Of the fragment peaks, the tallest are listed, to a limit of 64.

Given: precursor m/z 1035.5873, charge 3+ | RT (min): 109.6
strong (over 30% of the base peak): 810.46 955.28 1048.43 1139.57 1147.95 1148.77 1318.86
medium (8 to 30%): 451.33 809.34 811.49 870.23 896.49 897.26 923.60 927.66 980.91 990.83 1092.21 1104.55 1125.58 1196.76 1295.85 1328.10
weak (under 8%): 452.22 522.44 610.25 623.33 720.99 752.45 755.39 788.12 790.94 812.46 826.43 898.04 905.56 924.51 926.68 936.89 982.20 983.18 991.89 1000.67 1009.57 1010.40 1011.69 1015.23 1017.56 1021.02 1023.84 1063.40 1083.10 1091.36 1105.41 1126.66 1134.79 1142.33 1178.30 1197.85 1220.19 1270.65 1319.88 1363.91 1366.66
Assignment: [+304.2071]-RIEPLSPELVAAASAVADSLPFDK[+304.2071]
P(correct): 99%
Mods: a TMTpro tag on the N-terminus and a TMTpro tag on K24
Monoisotopic mass: 3103.7414 Da
Precursor error: -0.4 ppm
Matched intensity: 50%
Backbone bonds with an ion: 11 of 23
Protein: Small ribosomal subunit protein mS31 (MRPS31, Q92665)
Taxon: Homo sapiens
Neutral mass: 3103.740 Da
Matched peaks:
451.33	y1
810.46	y4
923.60	y5
1125.58	y7
1295.85	y9
1000.67	b6
790.94	b12++
826.43	b13++
870.23	b14++
955.28	b16++
990.83	b17++
1048.43	b18++
1147.95	b20++
1328.10	b23++
1318.86	b23-H2O++
896.49	b15-H2O++ or b5-NH3
1196.76	y8 or b21++
452.22	y1 isotope
811.49	y4 isotope
924.51	y5 isotope
1126.66	y7 isotope

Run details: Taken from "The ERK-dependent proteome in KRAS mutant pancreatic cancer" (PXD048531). Sample source (organism): Homo sapiens. Recorded for this sample: material: cultured cells; health: pancreatic ductal adenocarcinoma (KRAS mutant); extract: total peptides (global proteome); multiplexed conditions: SCH772984 1 uM vs vehicle (DMSO), 1 h and 24 h; fraction: 16. Enzymatic digestion was performed using trypsin. Peptides were fragmented with CID and the spectra were recorded on Orbitrap Fusion Lumos. Fragment tolerance: 0.5 m/z.